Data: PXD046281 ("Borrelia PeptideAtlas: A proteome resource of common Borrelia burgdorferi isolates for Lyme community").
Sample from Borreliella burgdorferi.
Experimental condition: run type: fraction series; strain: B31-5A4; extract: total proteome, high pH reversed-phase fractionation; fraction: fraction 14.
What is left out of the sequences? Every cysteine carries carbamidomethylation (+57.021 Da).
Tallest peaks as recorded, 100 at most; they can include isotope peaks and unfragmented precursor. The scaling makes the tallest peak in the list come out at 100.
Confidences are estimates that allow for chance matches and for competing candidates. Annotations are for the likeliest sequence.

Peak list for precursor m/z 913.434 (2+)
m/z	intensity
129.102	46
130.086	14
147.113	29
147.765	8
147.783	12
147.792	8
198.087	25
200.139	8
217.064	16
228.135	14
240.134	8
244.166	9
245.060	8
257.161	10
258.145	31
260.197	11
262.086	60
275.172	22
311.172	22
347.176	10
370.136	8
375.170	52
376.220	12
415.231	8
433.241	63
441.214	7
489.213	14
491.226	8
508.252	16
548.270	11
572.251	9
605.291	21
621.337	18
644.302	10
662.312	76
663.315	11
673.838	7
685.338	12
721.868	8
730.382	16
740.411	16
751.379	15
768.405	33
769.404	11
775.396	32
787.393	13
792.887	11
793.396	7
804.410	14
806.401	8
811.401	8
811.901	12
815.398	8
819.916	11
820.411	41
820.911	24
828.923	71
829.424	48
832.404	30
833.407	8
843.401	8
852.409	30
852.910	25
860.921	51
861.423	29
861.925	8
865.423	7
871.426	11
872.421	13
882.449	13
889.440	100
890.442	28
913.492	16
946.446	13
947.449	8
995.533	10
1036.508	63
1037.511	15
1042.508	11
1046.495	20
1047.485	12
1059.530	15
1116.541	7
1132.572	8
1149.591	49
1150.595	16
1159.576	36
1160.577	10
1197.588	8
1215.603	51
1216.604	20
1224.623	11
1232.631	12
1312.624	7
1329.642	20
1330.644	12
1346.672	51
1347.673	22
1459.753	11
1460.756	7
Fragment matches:
433.241  y4
605.291  y6
662.312  y7
262.086  b2
375.170  b3
489.213  b4
415.231  y4-H2O
644.302  y7-H2O
815.398  y9-NH3
198.087  b2-CH4SO
245.060  b2-NH3
311.172  b3-CH4SO
1329.642  b13-CH4SO
347.176  a3
228.135  internal IGG
663.315  y7 M+1
1330.644  b13-CH4SO M+1
Peptide: M[+15.9949]NINMIFNIGGDGTQKG [85%]; M[+15.9949]NINMIFNGIGDGTQKG [10%]; M[+15.9949]NINMIFNIGGGDTQKG [5%]
Chemical formula: C76H124N22O26S2 | Theoretical neutral mass: 1824.8499 Da | Residues whose order the peaks leave open: M1-N2, M5-G10, D12-G13, T14-G17